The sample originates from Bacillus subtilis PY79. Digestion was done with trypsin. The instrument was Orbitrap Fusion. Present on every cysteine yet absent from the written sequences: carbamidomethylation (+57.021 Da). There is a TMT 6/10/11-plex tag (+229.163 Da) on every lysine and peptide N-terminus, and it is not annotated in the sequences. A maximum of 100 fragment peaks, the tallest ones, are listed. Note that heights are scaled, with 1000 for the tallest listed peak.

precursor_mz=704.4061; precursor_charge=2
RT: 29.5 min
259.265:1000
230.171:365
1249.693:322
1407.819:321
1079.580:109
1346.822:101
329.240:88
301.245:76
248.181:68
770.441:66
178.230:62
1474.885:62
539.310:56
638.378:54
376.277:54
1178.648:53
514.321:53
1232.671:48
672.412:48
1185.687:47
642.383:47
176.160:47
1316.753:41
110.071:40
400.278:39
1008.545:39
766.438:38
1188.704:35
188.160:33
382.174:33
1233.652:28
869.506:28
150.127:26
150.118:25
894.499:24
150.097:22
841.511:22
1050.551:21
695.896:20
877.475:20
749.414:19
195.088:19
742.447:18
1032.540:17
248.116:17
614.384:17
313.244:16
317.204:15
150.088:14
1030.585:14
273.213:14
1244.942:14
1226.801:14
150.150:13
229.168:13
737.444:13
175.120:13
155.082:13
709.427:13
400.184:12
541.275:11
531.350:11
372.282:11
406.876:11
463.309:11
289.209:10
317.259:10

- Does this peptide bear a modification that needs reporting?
  Yes. Mods: dioxidation on M7.

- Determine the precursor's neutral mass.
  Using (m/z − 1.00728) × 2, the mass is 1406.798 Da.

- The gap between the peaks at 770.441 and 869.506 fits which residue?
  They sit 99.065 apart, and that matches valine (V) (residue mass 99.068).

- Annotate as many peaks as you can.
  y1: 376.28
y2: 539.31
y3: 638.38
y4: 766.44
y5: 894.50
y6: 1008.55
y7: 1079.58
b1: 329.24
b2: 400.28
b3: 514.32
b4: 642.38
b5: 770.44
b6: 869.51
b7: 1032.54
y4-NH3: 749.41
y5-NH3: 877.48
a1: 301.25
a2: 372.28
a4: 614.38
a5: 742.45
a6: 841.51
precursor-NH3^2: 695.90
precursor: 1407.82
intact tag: 230.17

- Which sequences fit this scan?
  VANQQVM[Dioxidation]K, 0.90

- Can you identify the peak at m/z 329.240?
  m/z 329.240, ion b1, the first residue (V), charge 1+.

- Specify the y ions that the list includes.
  y1, y2, y3, y4, y5, y6 and y7.

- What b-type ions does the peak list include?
  b1, b2, b3, b4, b5, b6 and b7.